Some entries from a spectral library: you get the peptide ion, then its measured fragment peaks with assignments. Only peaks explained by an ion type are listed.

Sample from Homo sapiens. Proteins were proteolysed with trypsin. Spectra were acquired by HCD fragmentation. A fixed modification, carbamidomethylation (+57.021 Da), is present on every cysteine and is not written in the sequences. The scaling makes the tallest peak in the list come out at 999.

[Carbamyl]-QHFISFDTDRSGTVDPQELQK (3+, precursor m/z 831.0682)
101.071 <188> [immonium Q]
110.072 <518> [immonium H]
120.081 <121> [immonium F]
129.102 <187> [y1-H2O]
147.113 <265> [y1]
172.072 <135> [b1]
258.145 <132> [y2-NH3]
275.171 <223> [y2]
285.135 <139> [int HF]
292.104 <138> [b2-NH3]
309.131 <838> [b2]
355.162 <114> [int PQE]
388.255 <135> [y3]
439.174 <111> [b3-NH3]
456.199 <499> [b3]
569.284 <258> [b4]
742.410 <877> [y6]
774.046 <904> [y20 3+]
787.395 <238> [y14 2+]
825.060 <146> [precursor-H2O 3+]
825.392 <999> [precursor-NH3 3+]
866.886 <121> [b15-NH3 2+]
875.396 <504> [b15 2+]
918.446 <210> [y16 2+]
961.959 <668> [y17 2+]
1018.502 <785> [y18 2+]
1052.475 <131> [b18 2+]
1092.036 <790> [y19 2+]
1160.565 <182> [y20 2+]
Confidence in the match: secure, 99%

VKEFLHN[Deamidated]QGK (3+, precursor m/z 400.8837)
102.055 <60> [immonium E]
110.072 <296> [immonium H]
120.081 <86> [immonium F]
129.102 <999> [y1-H2O]
130.086 <123> [y1-NH3]
147.113 <173> [y1]
186.124 <37> [y2-H2O]
187.108 <120> [y2-NH3]
204.135 <87> [y2]
249.122 <64> [int EF-CO]
277.118 <39> [int EF]
292.643 <60> [y5 2+]
314.182 <50> [y3-H2O]
315.164 <79> [y3-NH3]
332.192 <98> [y3]
447.218 <156> [y4]
478.236 <77> [y8-H2O 2+]
487.242 <68> [y8 2+]
551.288 <135> [y9 2+]
584.277 <102> [y5]
697.361 <44> [y6]
Confidence in the match: secure, 98%